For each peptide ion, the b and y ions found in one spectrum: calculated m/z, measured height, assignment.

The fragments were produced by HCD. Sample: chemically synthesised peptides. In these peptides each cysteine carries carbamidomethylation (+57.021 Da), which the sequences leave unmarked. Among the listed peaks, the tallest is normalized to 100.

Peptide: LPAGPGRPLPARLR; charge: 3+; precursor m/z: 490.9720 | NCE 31
175.119	7 y1
211.144	12 b2
282.181	4 b3
288.203	1 y2
306.701	2 y5^2+
325.193	1 b7^2+
339.203	3 b4
373.719	1 b8^2+
411.769	2 y7^2+
566.857	12 y10^2+
592.357	3 b12^2+
595.367	41 y11^2+
612.394	3 y5
630.886	100 y12^2+
679.412	66 y13^2+
822.531	2 y7

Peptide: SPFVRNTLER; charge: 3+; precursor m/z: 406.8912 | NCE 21
175.119	2 y1
185.092	11 b2
294.169	1 b5^2+
304.162	2 y2
332.160	2 b3
351.190	1 b6^2+
394.722	5 y6^2+
401.714	1 b7^2+
417.246	2 y3
444.257	19 y7^2+
458.256	1 b8^2+
517.791	100 y8^2+
518.293	54 y4
522.777	1 b9^2+
566.317	21 y9^2+
632.336	1 y5

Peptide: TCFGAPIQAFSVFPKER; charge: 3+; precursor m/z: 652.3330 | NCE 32
175.119	69 y1
262.086	100 b2
304.162	8 y2
338.692	7 y5^2+
409.154	6 b3
505.277	10 y8^2+
529.309	62 y4
537.213	12 b5
604.825	38 y10^2+
661.367	16 y11^2+
676.378	51 y5
709.893	97 y12^2+
745.412	16 y13^2+
773.922	35 y14^2+
775.446	33 y6
847.457	56 y15^2+
862.478	65 y7
1009.547	55 y8
1080.584	45 y9
1208.642	28 y10

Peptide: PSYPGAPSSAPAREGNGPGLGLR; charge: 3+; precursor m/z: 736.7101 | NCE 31
175.119	19 y1
185.092	15 b2
348.155	10 b3
445.208	1 b4
573.267	4 b6
647.355	4 y13^2+
682.873	2 y14^2+
713.341	1 b15^2+
726.389	2 y15^2+
769.905	2 y16^2+
818.432	49 y17^2+
853.950	4 y18^2+
882.461	14 y19^2+
930.987	100 y20^2+
1012.519	8 y21^2+
1056.035	8 y22^2+

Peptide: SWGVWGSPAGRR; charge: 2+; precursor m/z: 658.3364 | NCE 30
175.119	61 y1
274.119	47 b2
331.140	100 b3
350.696	7 y7^2+
388.242	7 y3
430.208	29 b4
443.736	32 y8^2+
493.270	18 y9^2+
521.781	36 y10^2+
556.331	24 y5
614.820	8 y11^2+
616.288	9 b5
700.385	45 y7
886.464	55 y8
1042.554	10 y10
1141.554	33 b11

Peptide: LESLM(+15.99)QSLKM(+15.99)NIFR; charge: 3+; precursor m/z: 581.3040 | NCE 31
175.119	9 y1
243.134	45 b2
322.187	7 y2
330.166	5 b3
412.726	4 y6^2+
435.271	3 y3
469.268	1 y7^2+
512.784	5 y8^2+
549.314	5 y4
576.813	7 y9^2+
650.331	23 y10^2+
696.350	10 y5
706.873	11 y11^2+
750.389	100 y12^2+
814.910	32 y13^2+
824.445	9 y6
937.529	6 y7
1024.561	8 y8
1152.619	5 y9

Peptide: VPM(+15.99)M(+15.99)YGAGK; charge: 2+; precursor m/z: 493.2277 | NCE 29
147.113	2 y1
197.128	2 b2
204.134	2 y2
275.171	1 y3
321.649	1 y6^2+
332.193	1 y4
344.164	1 b3
395.167	3 y7^2+
443.694	100 y8^2+
491.199	1 b4
495.256	2 y5
642.292	3 y6
654.263	1 b5
711.284	1 b6
782.321	1 b7
789.327	6 y7
839.343	1 b8
886.380	5 y8

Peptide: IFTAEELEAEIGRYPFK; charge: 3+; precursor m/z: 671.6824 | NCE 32
147.113	16 y1
261.160	60 b2
294.181	5 y2
362.207	11 b3
384.214	1 y6^2+
391.234	34 y3
433.245	1 b4
440.756	5 y7^2+
505.277	3 y8^2+
540.795	9 y9^2+
562.287	1 b5
605.317	10 y10^2+
661.859	18 y11^2+
691.330	2 b6
710.398	7 y5
726.380	22 y12^2+
730.375	1 b13^2+
767.420	40 y6
790.901	32 y13^2+
804.414	1 b7
826.420	38 y14^2+
860.433	1 b15^2+
876.944	100 y15^2+
880.504	26 y7
933.456	1 b8
950.478	29 y16^2+
1009.547	20 y8
1080.584	30 y9
1209.626	24 y10
1322.710	11 y11
1451.753	4 y12
1580.796	2 y13
1651.833	1 y14

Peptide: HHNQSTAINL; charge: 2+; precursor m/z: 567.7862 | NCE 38
132.102	43 y1
246.145	46 y2
275.125	100 b2
302.633	16 b5^2+
353.157	26 b6^2+
388.675	17 b7^2+
389.168	17 b3
517.227	35 b4
604.259	25 b5
705.306	17 b6
776.343	100 b7